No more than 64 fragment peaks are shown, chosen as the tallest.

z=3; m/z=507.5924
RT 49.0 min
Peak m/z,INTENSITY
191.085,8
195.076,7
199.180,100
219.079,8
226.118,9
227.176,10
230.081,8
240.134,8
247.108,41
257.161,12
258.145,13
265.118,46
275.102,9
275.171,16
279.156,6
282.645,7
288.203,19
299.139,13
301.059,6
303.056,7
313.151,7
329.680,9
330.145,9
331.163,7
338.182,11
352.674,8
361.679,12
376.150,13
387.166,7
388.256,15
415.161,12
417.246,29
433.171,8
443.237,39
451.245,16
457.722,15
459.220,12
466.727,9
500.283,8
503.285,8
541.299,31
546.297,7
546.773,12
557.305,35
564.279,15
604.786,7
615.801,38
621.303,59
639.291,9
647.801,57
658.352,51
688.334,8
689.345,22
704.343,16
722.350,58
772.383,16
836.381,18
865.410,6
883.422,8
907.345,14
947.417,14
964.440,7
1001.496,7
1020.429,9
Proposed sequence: LISDKQM[+15.9949]GEDLQK (0.99)
Molecular formula: C63H109N17O24S | Monoisotopic mass: 1519.7552 Da | Precursor error: +0.1 ppm | Backbone bonds with an ion: 9 of 12 | Protein: VpsC protein (vpsC, Q8KFK1) | Protein positions: 173-185 | Observed mass: 1519.755 Da | Residues the ladder does not order: S3-D4, G8-E9, Q12-K13
Assignments: a2 199.18, b2 227.18, y2-H2O 257.16, y2-NH3 258.15, y2 275.17, SDK-H2O internal 313.15, SDK internal 331.16, y3 388.26, SDKQ internal 459.22, y4 503.29, y9 2+ 546.77, y11-CH4SO 2+ 615.80, y11-NH3 2+ 639.29, y11 2+ 647.80, y6 689.35, y12 2+ 704.34, y7-CH4SO 772.38, y7 836.38, y8-NH3 947.42, y8 964.44
Probable co-eluting peptide: EYTGM[+15.9949]EIR, 2+, precursor 507.73. Ions: y2 288.20, y3 417.25, y4 564.28, y5 621.30, y6 722.35

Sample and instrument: This sample is of Chlorobaculum tepidum TLS origin. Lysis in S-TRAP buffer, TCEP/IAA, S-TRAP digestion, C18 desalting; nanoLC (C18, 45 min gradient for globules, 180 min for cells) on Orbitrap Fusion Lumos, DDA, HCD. Experimental condition: material: whole cell lysate; time: 40 hours post incubation. enzyme=trypsin. Fragmentation used: HCD.